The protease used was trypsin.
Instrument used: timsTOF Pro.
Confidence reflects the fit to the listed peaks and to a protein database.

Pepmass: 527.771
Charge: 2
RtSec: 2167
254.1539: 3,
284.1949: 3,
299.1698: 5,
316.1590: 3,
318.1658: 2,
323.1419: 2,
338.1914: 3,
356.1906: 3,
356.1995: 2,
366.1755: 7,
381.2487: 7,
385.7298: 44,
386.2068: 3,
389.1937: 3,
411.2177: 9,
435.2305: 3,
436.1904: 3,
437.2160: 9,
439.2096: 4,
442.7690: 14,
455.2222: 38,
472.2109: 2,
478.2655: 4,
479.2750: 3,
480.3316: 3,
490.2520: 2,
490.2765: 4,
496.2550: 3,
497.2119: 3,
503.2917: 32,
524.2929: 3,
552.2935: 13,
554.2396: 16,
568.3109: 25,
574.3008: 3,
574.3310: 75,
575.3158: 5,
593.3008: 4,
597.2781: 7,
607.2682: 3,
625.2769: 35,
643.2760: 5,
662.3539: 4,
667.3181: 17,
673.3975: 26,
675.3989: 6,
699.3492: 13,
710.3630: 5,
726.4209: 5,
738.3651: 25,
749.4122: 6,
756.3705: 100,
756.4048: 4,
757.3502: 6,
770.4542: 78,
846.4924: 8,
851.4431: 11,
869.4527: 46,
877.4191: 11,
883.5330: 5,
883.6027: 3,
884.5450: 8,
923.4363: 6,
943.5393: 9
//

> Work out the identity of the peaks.
299.1698: b3; 318.1658: y3; 356.1906: b4; 366.1755: LHD internal; 435.2305: y8++; 437.2160: y4-H2O; 439.2096: GMLH internal; 455.2222: y4; 490.2520: y9-H2O++; 568.3109: y5; 699.3492: y6; 738.3651: y7-H2O; 756.3705: y7; 851.4431: y8-H2O; 869.4527: y8; 923.4363: b9

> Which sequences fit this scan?
GQIGMLHDAL
Confidence: confident
Next best: nothing close